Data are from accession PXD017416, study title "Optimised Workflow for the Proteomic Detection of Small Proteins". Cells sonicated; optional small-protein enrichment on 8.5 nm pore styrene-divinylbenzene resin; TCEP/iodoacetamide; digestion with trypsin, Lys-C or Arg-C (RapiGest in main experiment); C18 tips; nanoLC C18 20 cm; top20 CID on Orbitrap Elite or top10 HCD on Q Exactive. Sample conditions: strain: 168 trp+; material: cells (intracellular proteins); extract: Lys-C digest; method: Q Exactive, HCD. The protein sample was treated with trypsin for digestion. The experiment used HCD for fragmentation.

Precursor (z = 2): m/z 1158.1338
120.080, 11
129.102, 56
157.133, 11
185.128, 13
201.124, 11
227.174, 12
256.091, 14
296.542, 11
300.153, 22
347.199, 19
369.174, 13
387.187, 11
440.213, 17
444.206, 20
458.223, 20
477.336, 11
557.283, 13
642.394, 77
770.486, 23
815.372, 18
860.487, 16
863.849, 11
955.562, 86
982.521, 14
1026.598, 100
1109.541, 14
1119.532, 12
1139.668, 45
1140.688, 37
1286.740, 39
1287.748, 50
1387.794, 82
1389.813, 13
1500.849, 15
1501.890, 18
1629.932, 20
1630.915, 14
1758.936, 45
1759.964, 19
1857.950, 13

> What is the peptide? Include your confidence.
1. AIDSAVEELTFIAGQKPVVTRA	0.99

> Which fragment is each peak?
| m/z | ion |
|---|---|
| 120.080 | imm F |
| 157.133 | a2 |
| 185.128 | b2 |
| 300.153 | b3 |
| 347.199 | y3 |
| 369.174 | b4-H2O |
| 387.187 | b4 |
| 440.213 | b5-H2O |
| 458.223 | b5 |
| 557.283 | b6 |
| 642.394 | y6 |
| 770.486 | y7 |
| 815.372 | b8 |
| 955.562 | y9 |
| 1026.598 | y10 |
| 1139.668 | y11 |
| 1286.740 | y12 |
| 1287.748 | y12 M+1 |
| 1387.794 | y13 |
| 1629.932 | y15 |
| 1758.936 | y16 |

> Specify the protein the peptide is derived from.
Large ribosomal subunit protein uL5 (rplE, P12877), residues 49 to 70.

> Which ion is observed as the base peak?
The peak at m/z 1026.598 is y10: the last 10 residues (AGQKPVVTRA), charge 1+.